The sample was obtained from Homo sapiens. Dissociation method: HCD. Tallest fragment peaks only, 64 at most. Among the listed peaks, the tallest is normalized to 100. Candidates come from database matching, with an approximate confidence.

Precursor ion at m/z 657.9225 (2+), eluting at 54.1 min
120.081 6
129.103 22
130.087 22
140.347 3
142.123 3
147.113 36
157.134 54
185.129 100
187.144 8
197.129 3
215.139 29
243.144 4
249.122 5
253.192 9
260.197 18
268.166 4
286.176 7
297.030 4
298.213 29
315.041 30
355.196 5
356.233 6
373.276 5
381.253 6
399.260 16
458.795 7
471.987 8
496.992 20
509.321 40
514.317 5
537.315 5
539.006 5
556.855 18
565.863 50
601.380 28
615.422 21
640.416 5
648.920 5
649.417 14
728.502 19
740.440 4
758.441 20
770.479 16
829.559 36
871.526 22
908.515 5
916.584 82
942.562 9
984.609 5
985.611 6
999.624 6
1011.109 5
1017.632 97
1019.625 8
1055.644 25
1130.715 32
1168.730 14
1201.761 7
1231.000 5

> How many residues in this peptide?
12 amino acid residues.

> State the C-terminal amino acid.
Lysine, symbol K.

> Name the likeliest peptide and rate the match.
LALTSTLNKLIK
Match probability: 0.99

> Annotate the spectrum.
129.103 = y1-H2O; 130.087 = y1-NH3; 147.113 = y1; 157.134 = a2; 185.129 = b2; 187.144 = internal-LT-CO; 197.129 = internal-LT-H2O; 215.139 = internal-LT; 243.144 = internal-NK; 260.197 = y2; 268.166 = internal-ALT-H2O; 286.176 = internal-ALT; 298.213 = b3; 381.253 = b4-H2O; 399.260 = b4; 458.795 = y8 2+; 509.321 = y9 2+; 556.855 = y10-H2O 2+; 565.863 = y10 2+; 601.380 = y11 2+; 615.422 = y5; 648.920 = p-H2O 2+; 728.502 = y6; 829.559 = y7; 916.584 = y8; 942.562 = b9; 999.624 = y9-H2O; 1017.632 = y9; 1055.644 = b10; 1130.715 = y10; 1168.730 = b11; 1201.761 = y11

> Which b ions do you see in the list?
b2, b3, b4, b9, b10 and b11.